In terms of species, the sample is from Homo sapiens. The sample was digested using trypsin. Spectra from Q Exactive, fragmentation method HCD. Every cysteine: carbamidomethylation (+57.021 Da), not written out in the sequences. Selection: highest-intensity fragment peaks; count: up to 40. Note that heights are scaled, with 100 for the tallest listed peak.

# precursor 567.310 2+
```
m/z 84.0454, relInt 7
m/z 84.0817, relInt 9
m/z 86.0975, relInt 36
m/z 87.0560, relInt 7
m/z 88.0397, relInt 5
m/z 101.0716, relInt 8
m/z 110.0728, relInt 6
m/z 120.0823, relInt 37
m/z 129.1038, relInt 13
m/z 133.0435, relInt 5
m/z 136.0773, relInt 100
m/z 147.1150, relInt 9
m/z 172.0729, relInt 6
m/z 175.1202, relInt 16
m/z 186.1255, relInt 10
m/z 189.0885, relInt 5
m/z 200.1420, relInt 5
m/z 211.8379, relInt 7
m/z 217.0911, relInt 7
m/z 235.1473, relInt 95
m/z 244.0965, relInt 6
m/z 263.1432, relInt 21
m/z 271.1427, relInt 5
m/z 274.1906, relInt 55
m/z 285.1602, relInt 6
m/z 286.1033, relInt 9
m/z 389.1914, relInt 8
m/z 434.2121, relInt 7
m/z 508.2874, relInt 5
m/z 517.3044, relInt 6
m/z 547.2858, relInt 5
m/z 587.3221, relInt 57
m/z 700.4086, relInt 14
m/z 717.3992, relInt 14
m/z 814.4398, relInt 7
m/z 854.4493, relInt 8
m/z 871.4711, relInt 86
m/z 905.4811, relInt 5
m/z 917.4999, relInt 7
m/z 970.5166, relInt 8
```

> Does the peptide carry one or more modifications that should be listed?
No, none.

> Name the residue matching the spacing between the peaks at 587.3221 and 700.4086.
The interval measures 113.0865 and matches leucine or isoleucine (L/I), residue mass 113.0841.

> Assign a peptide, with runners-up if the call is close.
YVGNLPTDVR
How sure: 99%

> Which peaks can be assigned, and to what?
175.1202 y1; 274.1906 y2; 587.3221 y5; 700.4086 y6; 814.4398 y7; 871.4711 y8; 970.5166 y9; 263.1432 b2; 434.2121 b4; 547.2858 b5; 285.1602 y5-H2O 2+; 854.4493 y8-NH3; 235.1473 a2; 172.0729 int GN; 271.1427 int VGN; 86.0975 imm(L/I); 87.0560 imm(N); 88.0397 imm(D); 136.0773 imm(Y)

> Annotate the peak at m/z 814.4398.
The signal at m/z 814.4398 is annotated y7: the last 7 residues (NLPTDVR), charge 1+.

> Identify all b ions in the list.
b2, b4 and b5.

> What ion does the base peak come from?
What appears at m/z 136.0773 is imm(Y), namely the immonium ion of tyrosine.